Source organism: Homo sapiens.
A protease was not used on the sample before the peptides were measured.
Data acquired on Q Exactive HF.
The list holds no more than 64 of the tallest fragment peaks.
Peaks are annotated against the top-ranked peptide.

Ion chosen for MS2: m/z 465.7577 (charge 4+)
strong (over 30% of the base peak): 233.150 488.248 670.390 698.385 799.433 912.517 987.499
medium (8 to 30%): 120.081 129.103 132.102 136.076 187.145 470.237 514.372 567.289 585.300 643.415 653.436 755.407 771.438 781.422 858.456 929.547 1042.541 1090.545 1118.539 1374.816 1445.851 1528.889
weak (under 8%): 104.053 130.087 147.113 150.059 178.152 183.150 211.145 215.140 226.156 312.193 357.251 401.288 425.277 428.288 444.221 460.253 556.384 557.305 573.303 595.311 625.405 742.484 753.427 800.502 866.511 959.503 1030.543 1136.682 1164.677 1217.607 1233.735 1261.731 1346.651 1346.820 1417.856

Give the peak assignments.
132.102 -> y1 +L | 401.288 -> y3 +RI | 514.372 -> y4 +L | 643.415 -> y5 +E | 742.484 -> y6 +V | 858.456 -> b7 | 987.499 -> b8 +E | 1118.539 -> b9 +M | 1217.607 -> b10 +V | 1346.651 -> b11 +E | 625.405 -> y5-H2O | 959.503 -> a8 | 1090.545 -> a9 | 104.053 -> imm M

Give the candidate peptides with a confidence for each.
KRSRNTDEMVELRIL
Estimated confidence: firm, 99%
Other contenders: none